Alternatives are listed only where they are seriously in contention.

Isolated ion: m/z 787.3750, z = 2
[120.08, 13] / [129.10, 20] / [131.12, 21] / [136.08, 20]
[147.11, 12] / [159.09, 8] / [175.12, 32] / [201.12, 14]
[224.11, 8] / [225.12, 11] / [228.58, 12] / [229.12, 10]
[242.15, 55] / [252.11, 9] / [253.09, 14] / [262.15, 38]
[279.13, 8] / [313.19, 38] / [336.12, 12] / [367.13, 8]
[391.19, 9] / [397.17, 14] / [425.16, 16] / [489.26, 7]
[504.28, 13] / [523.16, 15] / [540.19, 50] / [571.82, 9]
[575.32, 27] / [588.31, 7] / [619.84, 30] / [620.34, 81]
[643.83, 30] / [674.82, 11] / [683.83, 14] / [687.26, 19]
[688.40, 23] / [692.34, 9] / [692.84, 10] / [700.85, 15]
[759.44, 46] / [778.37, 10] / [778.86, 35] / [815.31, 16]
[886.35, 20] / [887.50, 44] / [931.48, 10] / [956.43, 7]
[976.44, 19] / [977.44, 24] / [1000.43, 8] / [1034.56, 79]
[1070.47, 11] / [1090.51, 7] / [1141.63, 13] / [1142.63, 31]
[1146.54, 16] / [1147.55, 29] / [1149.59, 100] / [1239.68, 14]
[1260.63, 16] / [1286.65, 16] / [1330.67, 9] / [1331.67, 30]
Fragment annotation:
F immonium 120.08
y1 175.12
int(NH-CO) 224.11
int(NH) 252.11
int(HD) 253.09
y2 262.15
int(NHD) 367.13
y3 391.19
a3 397.17
b3 425.16
y4 504.28
b4-NH3 523.16
b4 540.19
y5 575.32
y11^2+ 643.83
b5 687.26
y6 688.40
y12-NH3^2+ 692.34
y12-NH3^2+ 13C 692.84
y12^2+ 700.85
y7 759.44
prec-H2O^2+ 778.37
prec-NH3^2+ 778.86
b6 815.31
b7 886.35
y8 887.50
y9 1034.56
b9 1070.47
y10 1149.59
y11 1286.65
Best hit: (ac)-MNHDFQALALESR (high)
Modified residues: acetylation on the N-terminus | Calculated monoisotopic mass: 1572.7355 Da | Precursor error: -0.0 ppm | Bond coverage: 12 of 12 | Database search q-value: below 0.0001 | Observed mass: 1572.735 Da | Order not shown by the fragments: none
Likely also present: IQALGLGEDWNVEK, charge 2, m/z 786.41; its peaks: y1 147.11, b2 242.15, b3 313.19, y8 976.44, y10 1146.54, y12 1330.67

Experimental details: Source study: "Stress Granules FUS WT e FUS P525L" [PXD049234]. Source organism: Homo sapiens. Conditions of this sample: material: stress granule immunoprecipitate; genotype: FUS P525L; treatment: anti-GFP pull-down (GFP-G3BP1); stress: sodium arsenite 0.5 mM. For digestion, trypsin was used. Peptides were fragmented with HCD and the spectra were recorded on Orbitrap Exploris 480.